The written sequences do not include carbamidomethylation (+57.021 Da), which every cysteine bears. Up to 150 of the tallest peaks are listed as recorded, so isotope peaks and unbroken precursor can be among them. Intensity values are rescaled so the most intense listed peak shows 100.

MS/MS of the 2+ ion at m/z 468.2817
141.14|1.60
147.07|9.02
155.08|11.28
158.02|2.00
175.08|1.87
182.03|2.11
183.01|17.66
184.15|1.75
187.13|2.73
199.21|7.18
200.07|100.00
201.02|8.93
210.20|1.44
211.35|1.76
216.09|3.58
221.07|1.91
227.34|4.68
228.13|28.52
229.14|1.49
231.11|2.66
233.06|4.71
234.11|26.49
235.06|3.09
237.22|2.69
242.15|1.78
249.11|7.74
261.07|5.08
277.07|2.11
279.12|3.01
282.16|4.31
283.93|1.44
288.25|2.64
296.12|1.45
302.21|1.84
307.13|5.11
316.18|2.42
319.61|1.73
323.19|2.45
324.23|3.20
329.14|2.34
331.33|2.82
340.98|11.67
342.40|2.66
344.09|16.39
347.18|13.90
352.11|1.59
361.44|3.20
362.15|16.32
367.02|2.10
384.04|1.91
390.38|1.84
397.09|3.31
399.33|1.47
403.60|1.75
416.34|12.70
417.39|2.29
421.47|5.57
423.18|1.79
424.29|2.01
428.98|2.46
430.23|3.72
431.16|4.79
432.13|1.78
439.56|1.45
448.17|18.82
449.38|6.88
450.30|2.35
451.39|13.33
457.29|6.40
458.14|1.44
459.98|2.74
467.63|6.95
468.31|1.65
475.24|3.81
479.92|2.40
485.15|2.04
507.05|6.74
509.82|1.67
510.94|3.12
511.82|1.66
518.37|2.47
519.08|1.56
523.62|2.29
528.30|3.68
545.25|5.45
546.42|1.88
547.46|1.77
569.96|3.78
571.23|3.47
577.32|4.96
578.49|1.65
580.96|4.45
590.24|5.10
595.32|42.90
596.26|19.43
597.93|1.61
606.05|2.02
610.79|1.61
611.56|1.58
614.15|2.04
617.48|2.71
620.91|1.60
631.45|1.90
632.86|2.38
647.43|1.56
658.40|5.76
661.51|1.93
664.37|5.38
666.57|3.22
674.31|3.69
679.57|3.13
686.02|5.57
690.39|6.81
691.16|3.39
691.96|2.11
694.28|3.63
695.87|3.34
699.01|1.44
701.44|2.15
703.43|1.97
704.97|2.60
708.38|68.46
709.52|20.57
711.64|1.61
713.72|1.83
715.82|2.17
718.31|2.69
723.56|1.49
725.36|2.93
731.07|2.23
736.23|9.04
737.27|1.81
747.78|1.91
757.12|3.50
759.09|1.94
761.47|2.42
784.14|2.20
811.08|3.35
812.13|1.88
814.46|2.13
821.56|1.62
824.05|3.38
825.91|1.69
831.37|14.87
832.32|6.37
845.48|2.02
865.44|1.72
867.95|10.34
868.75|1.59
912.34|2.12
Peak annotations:
y1: 147.07
a2: 200.07
b2: 228.13
y2: 234.11
b3-H2O: 323.19
b3-NH3: 324.23
y3-H2O: 329.14
y3: 347.18
y4-H2O: 430.23
y4-NH3: 431.16
y4-NH3 M+1: 432.13
y4: 448.17
y5-H2O: 577.32
y5-H2O M+1: 578.49
y5: 595.32
y5 M+1: 596.26
y6-H2O: 690.39
y6: 708.38
y6 M+1: 709.52
Ranking:
* NLLFTISK (0.99)
Modified residues: none
Monoisotopic mass: 934.5488 Da
Precursor mass error: +0.1 ppm
Explained intensity: 44%
Cleavages seen: 6 of 7
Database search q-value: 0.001
Species: Filifactor alocis

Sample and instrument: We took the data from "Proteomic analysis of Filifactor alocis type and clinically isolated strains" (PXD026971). The sample analysed here came from Filifactor alocis. Plate-grown cells (FAA, anaerobic, 3 days) suspended in PBS, digested with PreOmics iST kit; nano-LC C18 (EASY-Spray) 110 min gradient, Orbitrap Fusion DDA, HCD ion trap MS/MS; pooled reference sample for Progenesis label-free quantification. Experimental condition: material: cells; medium: fastidious anaerobe agar; time: 3 days; extract: tryptic digest (PreOmics iST). Digest: trypsin. Acquisition: HCD on Orbitrap Fusion. Fragment tolerance: 0.5 m/z.